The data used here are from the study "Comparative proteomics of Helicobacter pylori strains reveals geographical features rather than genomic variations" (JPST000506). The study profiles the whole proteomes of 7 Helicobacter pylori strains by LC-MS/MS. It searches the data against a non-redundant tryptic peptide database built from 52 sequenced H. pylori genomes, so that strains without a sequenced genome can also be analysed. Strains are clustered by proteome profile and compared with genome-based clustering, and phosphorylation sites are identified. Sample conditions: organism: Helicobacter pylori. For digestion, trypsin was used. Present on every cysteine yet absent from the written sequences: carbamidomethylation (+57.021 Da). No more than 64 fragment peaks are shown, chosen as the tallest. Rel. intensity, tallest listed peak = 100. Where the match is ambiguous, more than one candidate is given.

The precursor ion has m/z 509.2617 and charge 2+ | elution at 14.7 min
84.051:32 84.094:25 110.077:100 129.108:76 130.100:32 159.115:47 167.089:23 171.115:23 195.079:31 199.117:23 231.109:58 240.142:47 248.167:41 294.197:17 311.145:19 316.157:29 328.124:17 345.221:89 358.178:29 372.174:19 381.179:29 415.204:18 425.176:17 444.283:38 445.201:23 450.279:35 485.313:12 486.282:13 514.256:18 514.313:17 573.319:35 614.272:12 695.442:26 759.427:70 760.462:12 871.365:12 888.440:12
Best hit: EESVEVPTK (99%)
PTMs: none | Chemical formula: C43H72N10O18 | Calculated mass: 1016.5026 Da | Precursor mass error: +6.1 ppm | Backbone bonds with an ion: 6 of 8 | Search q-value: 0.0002 | Measured neutral mass: 1016.509 Da
Annotated peaks: 248.167 [y2] | 328.124 [b3-H2O] | 345.221 [y3] | 444.283 [y4] | 445.201 [b4] | 573.319 [y5] | 759.427 [y7] | 888.440 [y8]